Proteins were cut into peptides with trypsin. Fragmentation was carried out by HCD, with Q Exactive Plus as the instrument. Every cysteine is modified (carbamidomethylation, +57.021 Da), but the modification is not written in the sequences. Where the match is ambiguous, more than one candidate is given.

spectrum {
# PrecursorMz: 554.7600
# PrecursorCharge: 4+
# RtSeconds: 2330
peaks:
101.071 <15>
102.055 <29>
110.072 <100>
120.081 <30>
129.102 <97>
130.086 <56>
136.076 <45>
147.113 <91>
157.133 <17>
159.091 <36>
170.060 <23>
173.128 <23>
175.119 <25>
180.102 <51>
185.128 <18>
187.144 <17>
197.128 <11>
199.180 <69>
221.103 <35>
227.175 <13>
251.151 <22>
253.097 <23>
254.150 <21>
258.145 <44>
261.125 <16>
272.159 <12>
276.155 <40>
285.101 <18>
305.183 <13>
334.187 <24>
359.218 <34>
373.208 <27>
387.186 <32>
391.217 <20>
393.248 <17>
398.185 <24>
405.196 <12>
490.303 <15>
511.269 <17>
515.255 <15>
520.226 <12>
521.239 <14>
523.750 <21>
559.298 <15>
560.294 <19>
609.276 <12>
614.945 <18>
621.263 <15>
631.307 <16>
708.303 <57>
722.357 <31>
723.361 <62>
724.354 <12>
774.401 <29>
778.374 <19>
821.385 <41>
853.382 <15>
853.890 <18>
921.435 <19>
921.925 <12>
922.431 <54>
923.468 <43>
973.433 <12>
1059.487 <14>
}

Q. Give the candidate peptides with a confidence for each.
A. LLM[Oxidation]HLEEM[Oxidation]QHTISTDEEK
Match confidence: very high
Next best: n/a

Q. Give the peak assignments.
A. 101.071 (immonium Q), 102.055 (immonium E), 110.072 (immonium H), 129.102 (y1-H2O), 130.086 (y1-NH3), 147.113 (y1), 199.180 (a2), 227.175 (b2), 258.145 (y2-H2O), 276.155 (y2), 387.186 (y3-H2O), 398.185 (int(LM[Oxidation]H)), 405.196 (y3), 511.269 (b4), 520.226 (y4), 521.239 (y9-H2O^2+), 614.945 (y15^3+), 621.263 (y5), 708.303 (y6), 821.385 (y7), 853.382 (y14^2+), 853.890 (y14^2+ M+1), 921.925 (y15^2+), 922.431 (y8), 1059.487 (y9)